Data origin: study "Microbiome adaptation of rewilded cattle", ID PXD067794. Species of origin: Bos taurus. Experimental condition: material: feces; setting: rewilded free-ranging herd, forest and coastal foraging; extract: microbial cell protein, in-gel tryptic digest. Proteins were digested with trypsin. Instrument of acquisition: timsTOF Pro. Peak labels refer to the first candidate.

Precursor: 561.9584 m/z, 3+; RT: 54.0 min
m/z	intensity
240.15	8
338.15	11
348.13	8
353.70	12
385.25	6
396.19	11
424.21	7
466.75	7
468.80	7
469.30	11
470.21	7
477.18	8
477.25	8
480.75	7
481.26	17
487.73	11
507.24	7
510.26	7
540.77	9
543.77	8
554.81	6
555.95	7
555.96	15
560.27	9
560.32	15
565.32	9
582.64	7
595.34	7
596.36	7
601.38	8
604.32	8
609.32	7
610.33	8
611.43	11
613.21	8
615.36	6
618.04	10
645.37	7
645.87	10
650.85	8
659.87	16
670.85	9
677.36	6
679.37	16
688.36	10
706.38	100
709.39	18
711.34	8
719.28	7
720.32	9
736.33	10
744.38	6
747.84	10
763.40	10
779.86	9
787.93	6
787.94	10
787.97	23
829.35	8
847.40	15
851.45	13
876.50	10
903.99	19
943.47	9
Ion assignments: 338.15 -> a2; 348.13 -> b2-18; 353.70 -> y6^2; 424.21 -> b6-18^2; 477.18 -> b3-18; 480.75 -> b7-18^2; 510.26 -> y4; 555.95 -> p-18^3; 560.27 -> int. PVSFE; 595.34 -> y10^2; 609.32 -> y5; 650.85 -> y11-18^2; 659.87 -> y11^2; 688.36 -> y6-18; 706.38 -> y6; 847.40 -> b6-18
Ranked matches:
1. W(+15.99)YEIEKIPVSFEK (0.40)
Precursor neutral mass: 1682.853 Da